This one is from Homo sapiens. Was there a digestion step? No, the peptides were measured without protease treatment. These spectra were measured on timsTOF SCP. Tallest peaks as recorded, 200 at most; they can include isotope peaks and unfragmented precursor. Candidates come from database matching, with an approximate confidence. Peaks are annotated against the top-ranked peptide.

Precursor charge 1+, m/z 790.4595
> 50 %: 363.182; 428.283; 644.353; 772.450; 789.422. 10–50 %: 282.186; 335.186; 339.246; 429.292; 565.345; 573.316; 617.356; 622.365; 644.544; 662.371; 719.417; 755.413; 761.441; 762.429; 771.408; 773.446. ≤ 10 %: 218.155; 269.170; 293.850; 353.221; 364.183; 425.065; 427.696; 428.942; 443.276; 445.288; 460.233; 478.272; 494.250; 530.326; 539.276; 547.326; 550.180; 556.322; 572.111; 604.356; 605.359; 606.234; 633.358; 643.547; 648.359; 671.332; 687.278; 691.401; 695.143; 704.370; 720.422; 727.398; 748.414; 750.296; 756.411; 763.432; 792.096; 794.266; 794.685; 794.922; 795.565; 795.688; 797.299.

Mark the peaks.
y2 at 218.16, int. PLA at 282.19, a4 at 335.19, b4 at 363.18, b4 iso1 at 364.18, y4 at 428.28, y4 iso1 at 429.29, b5 at 460.23, y5 at 565.35, b6 at 573.32, y6 at 622.37, b7 at 644.35, y7 at 719.42, y7 iso1 at 720.42, p-H2O at 772.45, p-H2O iso1 at 773.45

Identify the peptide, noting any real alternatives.
APGHPLAK (confidence 99%)